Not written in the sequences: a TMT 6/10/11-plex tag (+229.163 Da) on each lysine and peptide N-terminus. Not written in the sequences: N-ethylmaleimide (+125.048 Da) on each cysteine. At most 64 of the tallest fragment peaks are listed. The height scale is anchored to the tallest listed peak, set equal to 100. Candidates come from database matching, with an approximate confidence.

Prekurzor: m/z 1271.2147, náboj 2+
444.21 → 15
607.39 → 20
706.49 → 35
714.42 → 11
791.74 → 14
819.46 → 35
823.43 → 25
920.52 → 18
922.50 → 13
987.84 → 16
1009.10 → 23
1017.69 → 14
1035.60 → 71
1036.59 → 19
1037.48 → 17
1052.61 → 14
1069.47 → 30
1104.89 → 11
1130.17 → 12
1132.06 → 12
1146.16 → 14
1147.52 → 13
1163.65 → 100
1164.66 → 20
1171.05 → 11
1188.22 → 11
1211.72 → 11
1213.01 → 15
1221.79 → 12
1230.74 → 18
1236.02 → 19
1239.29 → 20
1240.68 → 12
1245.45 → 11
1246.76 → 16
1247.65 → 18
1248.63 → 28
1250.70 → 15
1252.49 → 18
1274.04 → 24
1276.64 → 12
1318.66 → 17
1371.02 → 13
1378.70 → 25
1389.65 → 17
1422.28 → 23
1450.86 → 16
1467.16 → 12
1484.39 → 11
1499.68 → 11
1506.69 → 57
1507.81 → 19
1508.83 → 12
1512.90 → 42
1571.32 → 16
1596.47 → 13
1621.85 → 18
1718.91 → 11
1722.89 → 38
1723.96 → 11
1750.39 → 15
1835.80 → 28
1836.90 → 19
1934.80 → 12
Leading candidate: DVYVITDQIPVFVTMSQK
Conf.: 99%
PTMs: only the fixed ones
Calculated monoisotopic mass: 2540.3966 Da
Share of listed intensity explained: 55%
Bond coverage: 11 of 17
Protein match: Transmembrane glycoprotein NMB (Gpnmb, Q99P91)
Residues: 228-245
Marked peaks:
444.21 → 15 b2
607.39 → 20 b3
706.49 → 35 b4
714.42 → 11 unknown
791.74 → 14 unknown
819.46 → 35 b5
823.43 → 25 y5
920.52 → 18 b6
922.50 → 13 y6
987.84 → 16 unknown
1009.10 → 23 unknown
1017.69 → 14 b7-H2O
1035.60 → 71 b7
1036.59 → 19 b7 M+1
1037.48 → 17 unknown
1052.61 → 14 y7-NH3
1069.47 → 30 y7
1104.89 → 11 unknown
1130.17 → 12 unknown
1132.06 → 12 unknown
1146.16 → 14 unknown
1147.52 → 13 unknown
1163.65 → 100 b8
1164.66 → 20 b8 M+1
1171.05 → 11 unknown
1188.22 → 11 unknown
1211.72 → 11 unknown
1213.01 → 15 unknown
1221.79 → 12 unknown
1230.74 → 18 unknown
1236.02 → 19 unknown
1239.29 → 20 unknown
1240.68 → 12 unknown
1245.45 → 11 unknown
1246.76 → 16 unknown
1247.65 → 18 y9-H2O
1248.63 → 28 y9-NH3 or a9
1250.70 → 15 unknown
1252.49 → 18 unknown
1274.04 → 24 unknown
1276.64 → 12 b9
1318.66 → 17 unknown
1371.02 → 13 unknown
1378.70 → 25 y10
1389.65 → 17 unknown
1422.28 → 23 unknown
1450.86 → 16 unknown
1467.16 → 12 unknown
1484.39 → 11 unknown
1499.68 → 11 unknown
1506.69 → 57 y11
1507.81 → 19 y11 M+1
1508.83 → 12 unknown
1512.90 → 42 unknown
1571.32 → 16 unknown
1596.47 → 13 unknown
1621.85 → 18 y12
1718.91 → 11 b13
1722.89 → 38 y13
1723.96 → 11 y13 M+1
1750.39 → 15 unknown
1835.80 → 28 y14
1836.90 → 19 y14 M+1
1934.80 → 12 unknown

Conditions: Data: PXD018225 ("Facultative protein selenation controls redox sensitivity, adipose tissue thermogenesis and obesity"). The sample was prepared from Mus musculus. Proteins were digested with trypsin. Instrument and fragmentation method: LTQ Orbitrap Velos, CID. Low-resolution MS/MS; allow 0.5 m/z on fragment masses.